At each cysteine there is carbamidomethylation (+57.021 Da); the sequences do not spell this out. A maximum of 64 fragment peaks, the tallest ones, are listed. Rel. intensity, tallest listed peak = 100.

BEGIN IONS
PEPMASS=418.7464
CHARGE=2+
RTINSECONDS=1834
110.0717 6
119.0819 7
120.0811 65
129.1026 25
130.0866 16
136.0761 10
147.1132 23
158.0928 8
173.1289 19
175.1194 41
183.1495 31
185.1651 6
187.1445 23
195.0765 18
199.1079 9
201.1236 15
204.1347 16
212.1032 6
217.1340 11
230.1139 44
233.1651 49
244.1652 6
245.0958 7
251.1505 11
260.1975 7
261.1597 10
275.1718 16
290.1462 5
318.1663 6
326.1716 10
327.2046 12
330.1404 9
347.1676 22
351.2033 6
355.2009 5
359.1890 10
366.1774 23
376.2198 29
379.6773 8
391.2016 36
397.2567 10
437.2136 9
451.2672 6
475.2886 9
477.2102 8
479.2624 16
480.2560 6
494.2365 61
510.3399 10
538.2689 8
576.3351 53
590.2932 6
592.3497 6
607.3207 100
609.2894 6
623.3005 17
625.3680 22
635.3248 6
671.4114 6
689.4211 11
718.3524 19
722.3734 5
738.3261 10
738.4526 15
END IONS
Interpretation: FLTVTAGK
Reliability: 0.99
Mods: none | Molecular formula: C39H65N9O11 | Monoisotopic mass: 835.4804 Da | Error: -2.5 ppm | Bond coverage: 7 of 7 | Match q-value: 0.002 | Measured neutral mass: 835.478 Da | Termini: one end was not made by the enzyme
Marked peaks: 120.0811 (imm(F)), 129.1026 (y1-18), 130.0866 (y1-17), 147.1132 (y1), 204.1347 (y2), 212.1032 (int TAG-18), 230.1139 (int TAG), 233.1651 (a2), 261.1597 (b2), 275.1718 (y3), 359.1890 (y4-17), 376.2198 (y4), 475.2886 (y5), 576.3351 (y6), 671.4114 (y7-18), 689.4211 (y7)

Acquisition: Sample origin: Moorella thermoacetica ATCC 39073. Conditions of this sample: strain: ATCC 39073. Protease: trypsin. The fragmentation method was HCD, and the measurements were made on Orbitrap Fusion Lumos.